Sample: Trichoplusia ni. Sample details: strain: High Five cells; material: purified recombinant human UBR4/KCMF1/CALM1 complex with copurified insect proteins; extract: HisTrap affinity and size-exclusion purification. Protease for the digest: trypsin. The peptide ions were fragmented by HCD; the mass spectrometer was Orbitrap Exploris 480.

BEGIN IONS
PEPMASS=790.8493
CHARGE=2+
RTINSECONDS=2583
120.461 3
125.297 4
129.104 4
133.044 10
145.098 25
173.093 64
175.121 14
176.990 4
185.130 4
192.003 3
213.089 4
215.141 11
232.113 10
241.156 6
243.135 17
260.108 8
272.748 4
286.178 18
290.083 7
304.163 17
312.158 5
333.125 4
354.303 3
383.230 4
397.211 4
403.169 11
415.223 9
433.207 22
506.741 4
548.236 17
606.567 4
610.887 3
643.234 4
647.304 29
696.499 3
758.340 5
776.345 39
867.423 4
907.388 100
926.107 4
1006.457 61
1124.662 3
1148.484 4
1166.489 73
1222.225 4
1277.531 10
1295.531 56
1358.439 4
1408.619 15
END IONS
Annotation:
175.121  y1 +R
304.163  y2 +E
433.207  y3 +E
548.236  y4 +D
647.304  y5 +V
776.345  y6 +E
907.388  y7 +M
1006.457  y8 +V
1166.489  y9 +C(+57.02)
1295.531  y10 +E
1408.619  y11 +L
173.093  b2 +TA
286.178  b3 +L
415.223  b4 +E
758.340  y6-H2O
397.211  b4-H2O
145.098  a2
185.130  internal AL
215.141  internal LE-CO
232.113  internal C(+57.02)V-CO
243.135  internal LE
260.108  internal C(+57.02)V
290.083  internal EC(+57.02)
403.169  internal LEC(+57.02)
133.044  Imm-C(cam)
Possible sequences:
* TALEC(+57.02)VMEVDEER (confident)
Modifications: carbamidomethylation on C5 | Molecular formula: C63H105N17O26S2 | Calculated mass: 1579.6858 Da | Precursor error: -1.1 ppm | Intensity explained: 87% | Cleavages seen: 11 of 12 | Precursor neutral mass: 1579.684 Da